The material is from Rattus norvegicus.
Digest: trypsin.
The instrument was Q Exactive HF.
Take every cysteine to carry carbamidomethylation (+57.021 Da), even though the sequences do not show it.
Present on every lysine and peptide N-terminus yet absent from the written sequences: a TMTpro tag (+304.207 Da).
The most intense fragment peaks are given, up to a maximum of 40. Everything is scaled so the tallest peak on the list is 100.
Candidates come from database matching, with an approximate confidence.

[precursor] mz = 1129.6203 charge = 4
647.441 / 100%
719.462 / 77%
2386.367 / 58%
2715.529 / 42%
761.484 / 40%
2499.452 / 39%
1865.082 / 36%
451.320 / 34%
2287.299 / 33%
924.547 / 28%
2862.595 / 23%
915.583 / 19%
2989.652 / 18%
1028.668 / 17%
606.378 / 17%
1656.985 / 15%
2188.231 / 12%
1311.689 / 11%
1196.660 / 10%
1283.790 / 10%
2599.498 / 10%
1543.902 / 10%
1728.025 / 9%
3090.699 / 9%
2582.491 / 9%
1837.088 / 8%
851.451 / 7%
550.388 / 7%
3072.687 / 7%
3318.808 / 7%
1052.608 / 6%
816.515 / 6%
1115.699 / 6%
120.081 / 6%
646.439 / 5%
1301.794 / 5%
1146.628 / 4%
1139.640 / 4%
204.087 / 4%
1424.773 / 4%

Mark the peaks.
y1+ +K: 451.320
y2+ +V: 550.388
y3+ +P: 647.441
y4+ +N: 761.484
y5+ +Y: 924.547
y6+ +Q: 1052.608
y7+ +S: 1139.640
y8+ +G: 1196.660
y9+ +D: 1311.689
y10+ +L: 1424.773
b3+ +STL: 606.378
b4+ +I: 719.462
b5+ +P: 816.515
b6+ +V: 915.583
b7+ +L: 1028.668
b8+ +S: 1115.699
b10+ +SV: 1301.794
b12+ +QN: 1543.902
b13+ +L: 1656.985
b14+ +A: 1728.025
b15+ +H: 1865.082
b18+ +PPE: 2188.231
b19+ +V: 2287.299
b20+ +V: 2386.367
b21+ +L: 2499.452
b23+ +TD: 2715.529
b24+ +F: 2862.595
b10-H2O+: 1283.790
b22-H2O+: 2582.491
a15+: 1837.088
Imm-F: 120.081

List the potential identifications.
1. STLIPVLSSVQNLAHPPEVVLTDFQTLDGSQYNPVK [secure, 99%]

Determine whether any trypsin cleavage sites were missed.
The peptide contains none.

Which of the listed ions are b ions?
b3, b4, b5, b6, b7, b8, b10, b12, b13, b14, b15, b18, b19, b20, b21, b23 and b24.

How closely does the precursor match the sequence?
Calc. m/z 1129.6212, error -0.8 ppm.